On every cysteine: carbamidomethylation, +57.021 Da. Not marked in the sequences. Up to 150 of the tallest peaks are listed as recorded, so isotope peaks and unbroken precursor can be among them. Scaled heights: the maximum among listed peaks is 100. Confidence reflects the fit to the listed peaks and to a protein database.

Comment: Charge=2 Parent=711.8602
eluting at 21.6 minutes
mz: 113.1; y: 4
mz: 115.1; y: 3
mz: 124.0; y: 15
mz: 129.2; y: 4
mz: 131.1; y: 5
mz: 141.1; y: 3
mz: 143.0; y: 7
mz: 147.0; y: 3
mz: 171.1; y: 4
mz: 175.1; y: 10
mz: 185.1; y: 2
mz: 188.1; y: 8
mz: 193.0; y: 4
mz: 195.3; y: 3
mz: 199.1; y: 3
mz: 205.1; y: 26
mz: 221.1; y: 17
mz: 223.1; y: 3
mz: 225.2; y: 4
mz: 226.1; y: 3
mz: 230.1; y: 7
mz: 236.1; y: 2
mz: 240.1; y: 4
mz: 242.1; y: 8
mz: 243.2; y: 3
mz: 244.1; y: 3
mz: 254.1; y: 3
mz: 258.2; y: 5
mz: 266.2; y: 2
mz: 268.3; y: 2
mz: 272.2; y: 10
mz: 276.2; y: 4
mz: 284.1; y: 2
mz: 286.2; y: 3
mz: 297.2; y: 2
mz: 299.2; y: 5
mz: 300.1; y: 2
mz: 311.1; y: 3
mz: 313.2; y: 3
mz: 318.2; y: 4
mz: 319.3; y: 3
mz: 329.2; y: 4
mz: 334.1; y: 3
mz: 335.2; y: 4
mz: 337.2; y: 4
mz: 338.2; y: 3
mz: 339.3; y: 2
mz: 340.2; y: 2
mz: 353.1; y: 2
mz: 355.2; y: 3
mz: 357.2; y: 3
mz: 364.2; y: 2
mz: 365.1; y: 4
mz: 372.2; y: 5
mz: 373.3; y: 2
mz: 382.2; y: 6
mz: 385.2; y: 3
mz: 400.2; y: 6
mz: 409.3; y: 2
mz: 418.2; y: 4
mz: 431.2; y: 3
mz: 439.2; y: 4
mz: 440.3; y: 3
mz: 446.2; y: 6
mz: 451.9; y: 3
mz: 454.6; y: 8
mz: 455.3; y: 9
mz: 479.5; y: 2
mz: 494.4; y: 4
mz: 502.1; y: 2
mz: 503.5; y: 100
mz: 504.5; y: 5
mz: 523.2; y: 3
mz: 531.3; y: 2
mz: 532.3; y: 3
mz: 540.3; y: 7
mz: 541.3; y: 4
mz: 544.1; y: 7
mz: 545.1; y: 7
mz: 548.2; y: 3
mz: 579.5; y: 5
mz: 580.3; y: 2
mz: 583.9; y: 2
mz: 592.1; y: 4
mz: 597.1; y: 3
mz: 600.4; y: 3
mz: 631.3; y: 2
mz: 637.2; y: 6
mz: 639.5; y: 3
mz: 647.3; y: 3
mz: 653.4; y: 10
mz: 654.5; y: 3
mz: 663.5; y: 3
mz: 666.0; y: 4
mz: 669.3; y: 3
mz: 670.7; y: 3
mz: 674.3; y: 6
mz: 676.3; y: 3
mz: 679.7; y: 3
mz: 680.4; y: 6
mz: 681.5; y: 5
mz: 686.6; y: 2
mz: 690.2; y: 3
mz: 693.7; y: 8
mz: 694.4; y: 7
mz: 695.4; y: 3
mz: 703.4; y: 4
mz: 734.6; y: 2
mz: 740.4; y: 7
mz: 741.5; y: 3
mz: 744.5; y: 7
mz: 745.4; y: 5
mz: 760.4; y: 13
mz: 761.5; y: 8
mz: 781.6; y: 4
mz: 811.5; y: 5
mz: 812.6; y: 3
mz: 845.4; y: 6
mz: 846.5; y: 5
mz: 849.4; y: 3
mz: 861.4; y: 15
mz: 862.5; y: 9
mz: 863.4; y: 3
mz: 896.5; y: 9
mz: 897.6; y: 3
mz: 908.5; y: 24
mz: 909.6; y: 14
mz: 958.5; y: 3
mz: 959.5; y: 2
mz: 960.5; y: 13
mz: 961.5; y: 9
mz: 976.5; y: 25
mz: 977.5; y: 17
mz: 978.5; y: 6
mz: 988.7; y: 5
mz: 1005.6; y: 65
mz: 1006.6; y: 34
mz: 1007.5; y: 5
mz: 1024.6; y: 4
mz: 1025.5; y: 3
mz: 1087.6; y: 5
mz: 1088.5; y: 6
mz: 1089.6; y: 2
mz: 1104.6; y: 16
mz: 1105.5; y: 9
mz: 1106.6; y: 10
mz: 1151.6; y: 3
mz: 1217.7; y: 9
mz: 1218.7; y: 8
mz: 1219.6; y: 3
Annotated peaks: {"115.1": "a2", "175.1": "y1", "230.1": "b3", "272.2": "y2", "299.2": "b4-H2O", "400.2": "b5-H2O", "409.3": "y3", "418.2": "b5", "503.5": "y9(2+)", "653.4": "y5", "654.5": "y5+i", "740.4": "y6", "741.5": "y6+i", "811.5": "y7", "812.6": "y7+i", "908.5": "y8", "909.6": "y8+i", "1005.6": "y9", "1006.6": "y9+i", "1106.6": "y10", "1151.6": "b12"}
Top hit: AASSTPPASPFHPR
Probability: 99%
Share of listed intensity explained: 33% | Neutral mass: 1421.706 Da

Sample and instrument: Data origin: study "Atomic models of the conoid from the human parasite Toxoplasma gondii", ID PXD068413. Species sampled: Toxoplasma gondii. Peptides were generated by digestion with trypsin. Analysis was carried out on Orbitrap Eclipse. MS2 resolution: low (0.5 m/z tolerance).